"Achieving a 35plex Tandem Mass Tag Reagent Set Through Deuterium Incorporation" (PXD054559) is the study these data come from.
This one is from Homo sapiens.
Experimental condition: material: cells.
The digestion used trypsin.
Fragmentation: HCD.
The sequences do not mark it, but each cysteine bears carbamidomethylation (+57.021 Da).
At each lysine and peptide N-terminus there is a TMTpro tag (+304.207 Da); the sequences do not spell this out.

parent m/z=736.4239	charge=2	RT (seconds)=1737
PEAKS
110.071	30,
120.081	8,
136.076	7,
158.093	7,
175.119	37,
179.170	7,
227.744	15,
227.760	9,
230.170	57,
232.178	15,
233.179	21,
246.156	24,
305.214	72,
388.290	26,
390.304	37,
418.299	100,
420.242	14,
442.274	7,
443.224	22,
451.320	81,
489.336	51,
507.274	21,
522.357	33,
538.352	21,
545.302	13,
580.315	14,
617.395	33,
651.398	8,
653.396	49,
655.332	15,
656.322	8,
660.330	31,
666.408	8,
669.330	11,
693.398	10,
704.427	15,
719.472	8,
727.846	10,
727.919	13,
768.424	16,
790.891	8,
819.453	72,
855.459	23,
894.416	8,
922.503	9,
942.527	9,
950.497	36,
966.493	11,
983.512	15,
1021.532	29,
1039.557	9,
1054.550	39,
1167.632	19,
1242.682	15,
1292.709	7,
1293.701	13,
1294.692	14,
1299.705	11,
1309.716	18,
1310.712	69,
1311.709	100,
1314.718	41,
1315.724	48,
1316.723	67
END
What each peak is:
451.320 → y1 +K
522.357 → y2 +A
653.396 → y3 +M
768.424 → y4 +D
855.459 → y5 +S
983.512 → y6 +Q
1054.550 → y7 +A
418.299 → b1 +L
489.336 → b2 +A
617.395 → b3 +Q
704.427 → b4 +S
819.453 → b5 +D
950.497 → b6 +M
1021.532 → b7 +A
966.493 → y6-NH3
390.304 → a1
922.503 → a6
727.919 → precursor-NH3++
305.214 → tag ion
Proposed peptides:
- LAQSDMAK (99%)
Mods: only the fixed ones; Elemental formula: C51[13C]14H112N12[15N]4O19S; Theoretical neutral mass: 1470.8361 Da; Precursor error: -2.0 ppm; Protein match: Nuclear pore complex protein Nup98-Nup96 (NUP98, P52948); Species: Homo sapiens; Neutral mass: 1470.833 Da; Residues whose order the peaks leave open: none